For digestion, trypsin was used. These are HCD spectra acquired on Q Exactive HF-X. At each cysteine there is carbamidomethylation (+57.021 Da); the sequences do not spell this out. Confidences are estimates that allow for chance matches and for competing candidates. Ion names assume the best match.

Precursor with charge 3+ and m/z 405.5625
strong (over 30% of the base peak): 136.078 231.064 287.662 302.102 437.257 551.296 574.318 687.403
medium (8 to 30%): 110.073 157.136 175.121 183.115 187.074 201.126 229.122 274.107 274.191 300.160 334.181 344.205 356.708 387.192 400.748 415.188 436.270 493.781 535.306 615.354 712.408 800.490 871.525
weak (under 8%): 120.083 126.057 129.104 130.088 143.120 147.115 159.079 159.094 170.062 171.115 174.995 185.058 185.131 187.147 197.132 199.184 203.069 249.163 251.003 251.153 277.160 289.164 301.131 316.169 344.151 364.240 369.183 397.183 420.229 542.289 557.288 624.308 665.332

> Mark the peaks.
y(1) 175.121 | y(2) 274.191 | y(3) 437.257 | y(4) 574.318 | y(4)++ 287.662 | y(5) 687.403 | y(5)++ 344.205 | y(6) 800.490 | y(6)++ 400.748 | y(7) 871.525 | y(7)++ 436.270 | y(8)++ 493.781 | y(9)++ 551.296 | b(2) 229.122 | b(3) 344.151 | b(4) 415.188 | y(3)-NH3 420.229 | y(4)-NH3 557.288 | y(9)-H2O++ 542.289 | a(2) 201.126 | a(4) 387.192 | int AI-CO 157.136 | int DA-CO 159.079 | int AI 185.131 | int DA 187.074 | int DD-CO 203.069 | int DD 231.064 | int IH 251.153 | int DAI 300.160 | int HY 301.131 | int DDA 302.102 | int IIH 364.240 | imm(H) 110.073 | imm(Y) 136.078

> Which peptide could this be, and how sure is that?
1) LDDAIIHYVR: 0.99

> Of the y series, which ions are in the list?
y1, y2, y3, y4, y5, y6, y7, y8 and y9.

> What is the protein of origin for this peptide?
Cell shape-determining protein MreB (mreB, A0A2R8A132, Carnobacterium divergens), residues 184 to 193 (not unique: other genes encoding it, 1).

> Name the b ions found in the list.
b2, b3 and b4.